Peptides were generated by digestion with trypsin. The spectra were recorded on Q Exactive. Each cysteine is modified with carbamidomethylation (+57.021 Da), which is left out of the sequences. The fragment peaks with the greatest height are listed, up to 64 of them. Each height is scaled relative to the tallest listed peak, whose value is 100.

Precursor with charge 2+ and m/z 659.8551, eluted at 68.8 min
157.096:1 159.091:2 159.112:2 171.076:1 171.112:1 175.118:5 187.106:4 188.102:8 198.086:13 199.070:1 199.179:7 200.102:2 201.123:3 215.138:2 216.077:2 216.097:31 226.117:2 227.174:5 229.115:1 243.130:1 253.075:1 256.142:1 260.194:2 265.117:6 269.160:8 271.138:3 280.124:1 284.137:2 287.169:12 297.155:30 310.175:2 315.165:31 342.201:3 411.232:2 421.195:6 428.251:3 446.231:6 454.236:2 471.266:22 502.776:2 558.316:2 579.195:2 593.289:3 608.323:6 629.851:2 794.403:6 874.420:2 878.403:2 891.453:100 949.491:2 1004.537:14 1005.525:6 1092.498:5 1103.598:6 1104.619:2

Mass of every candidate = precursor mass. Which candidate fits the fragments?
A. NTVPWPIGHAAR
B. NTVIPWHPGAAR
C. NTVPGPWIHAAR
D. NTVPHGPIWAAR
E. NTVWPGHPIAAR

Option B: NTVIPWHPGAAR.

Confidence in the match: 99%
What each peak is: y8 (891.453), b2 (216.097), b3 (315.165), b3-H2O (297.155), y5 (471.266), y9 (1004.537), b2-H2O (198.086), a3 (287.169), a2 (188.102), y8++ (446.231), int. PWH (421.195), y7 (794.403), y6 (608.323), y10 (1103.598), y1 (175.118), int. TV (201.123), b4 (428.251), y8-NH3 (874.420), Imm-W (159.091), int. PW (284.137), y9++ (502.776), int. GAA (200.102), int. PGA (226.117), y5-NH3 (454.236), int. PW-CO (256.142), b2-NH3 (199.070)